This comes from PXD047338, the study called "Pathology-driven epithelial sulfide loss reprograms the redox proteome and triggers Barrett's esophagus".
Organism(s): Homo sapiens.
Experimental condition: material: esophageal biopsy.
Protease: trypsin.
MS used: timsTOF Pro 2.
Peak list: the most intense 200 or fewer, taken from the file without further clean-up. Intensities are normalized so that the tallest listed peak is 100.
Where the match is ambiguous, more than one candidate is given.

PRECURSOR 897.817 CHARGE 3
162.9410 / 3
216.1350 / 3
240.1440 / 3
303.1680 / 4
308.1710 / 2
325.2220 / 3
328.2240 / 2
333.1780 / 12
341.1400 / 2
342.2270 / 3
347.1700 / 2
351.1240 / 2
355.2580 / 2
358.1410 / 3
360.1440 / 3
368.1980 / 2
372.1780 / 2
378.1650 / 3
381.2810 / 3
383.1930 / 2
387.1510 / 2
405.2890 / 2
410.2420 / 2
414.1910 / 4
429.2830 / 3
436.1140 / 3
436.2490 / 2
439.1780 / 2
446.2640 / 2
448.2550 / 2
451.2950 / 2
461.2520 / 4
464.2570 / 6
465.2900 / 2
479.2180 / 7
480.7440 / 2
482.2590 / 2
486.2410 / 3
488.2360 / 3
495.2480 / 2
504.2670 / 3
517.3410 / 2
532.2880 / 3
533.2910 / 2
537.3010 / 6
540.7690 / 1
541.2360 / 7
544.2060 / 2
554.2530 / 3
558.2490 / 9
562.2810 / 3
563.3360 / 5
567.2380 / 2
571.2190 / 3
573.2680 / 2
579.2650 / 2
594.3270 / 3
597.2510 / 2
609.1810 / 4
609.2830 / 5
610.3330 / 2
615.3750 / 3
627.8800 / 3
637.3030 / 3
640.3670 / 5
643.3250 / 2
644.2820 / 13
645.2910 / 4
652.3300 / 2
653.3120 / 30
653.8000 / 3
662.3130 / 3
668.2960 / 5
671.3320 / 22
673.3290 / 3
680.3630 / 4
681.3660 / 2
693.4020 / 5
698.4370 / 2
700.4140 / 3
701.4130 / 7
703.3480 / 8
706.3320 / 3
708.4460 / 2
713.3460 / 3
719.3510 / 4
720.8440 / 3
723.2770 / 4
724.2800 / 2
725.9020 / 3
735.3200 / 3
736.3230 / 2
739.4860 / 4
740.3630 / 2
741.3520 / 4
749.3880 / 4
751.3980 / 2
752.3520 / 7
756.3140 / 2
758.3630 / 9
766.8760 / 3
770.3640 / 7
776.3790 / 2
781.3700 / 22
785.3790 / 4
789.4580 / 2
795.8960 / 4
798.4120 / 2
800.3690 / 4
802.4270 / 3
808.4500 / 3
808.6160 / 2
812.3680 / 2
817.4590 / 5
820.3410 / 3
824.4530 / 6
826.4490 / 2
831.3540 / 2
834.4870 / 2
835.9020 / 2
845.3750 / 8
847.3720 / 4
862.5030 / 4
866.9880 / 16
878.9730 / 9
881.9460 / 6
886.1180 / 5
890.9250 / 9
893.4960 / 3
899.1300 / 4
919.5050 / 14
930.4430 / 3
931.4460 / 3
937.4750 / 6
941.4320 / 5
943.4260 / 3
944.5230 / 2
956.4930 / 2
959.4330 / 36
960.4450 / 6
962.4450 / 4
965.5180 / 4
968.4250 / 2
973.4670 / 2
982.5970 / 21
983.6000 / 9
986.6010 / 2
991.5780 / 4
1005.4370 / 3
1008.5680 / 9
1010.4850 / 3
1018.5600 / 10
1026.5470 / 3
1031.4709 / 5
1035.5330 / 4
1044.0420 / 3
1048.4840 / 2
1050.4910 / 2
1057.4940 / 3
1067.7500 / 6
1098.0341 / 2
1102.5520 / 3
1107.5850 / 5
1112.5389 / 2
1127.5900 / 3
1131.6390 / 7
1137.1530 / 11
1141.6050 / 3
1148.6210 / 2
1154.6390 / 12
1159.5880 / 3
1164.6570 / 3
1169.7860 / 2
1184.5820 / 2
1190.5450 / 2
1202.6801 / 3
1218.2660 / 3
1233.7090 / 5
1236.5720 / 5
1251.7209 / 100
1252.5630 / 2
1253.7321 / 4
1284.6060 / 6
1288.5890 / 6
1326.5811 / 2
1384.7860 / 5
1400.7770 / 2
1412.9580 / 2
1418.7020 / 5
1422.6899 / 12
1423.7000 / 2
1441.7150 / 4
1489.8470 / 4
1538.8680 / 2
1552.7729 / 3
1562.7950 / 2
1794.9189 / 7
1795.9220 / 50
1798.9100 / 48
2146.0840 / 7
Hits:
1. QETAQISSNPPTSVPTAPALSSVIAPK, probability 90%
Theoretical neutral mass: 2690.4127 Da
Cleavages seen: 8 of 26
Protein: TOM1-like protein 1 (TOM1L1, O75674)
Position in protein: 165-191
What each peak is: 1251.7209 y_13, 959.4330 b_9, 653.3120 b_6-H2O, 671.3320 b_6, 982.5970 y_10, 866.9880 y_18^2, 1422.6899 b_14-H2O, 558.2490 b_5, 758.3630 b_7, 983.6000 y_10 isotope, 701.4130 y_7, 960.4450 b_9 isotope, 1233.7090 y_13-H2O, 1236.5720 b_12-H2O, 941.4320 b_9-H2O, 931.4460 a_9, 482.2590 int. PPTSV, 341.1400 b_3-H2O, 1538.8680 y_16, 1423.7000 b_14-H2O isotope, 383.1930 int. PPTS, 740.3630 b_7-H2O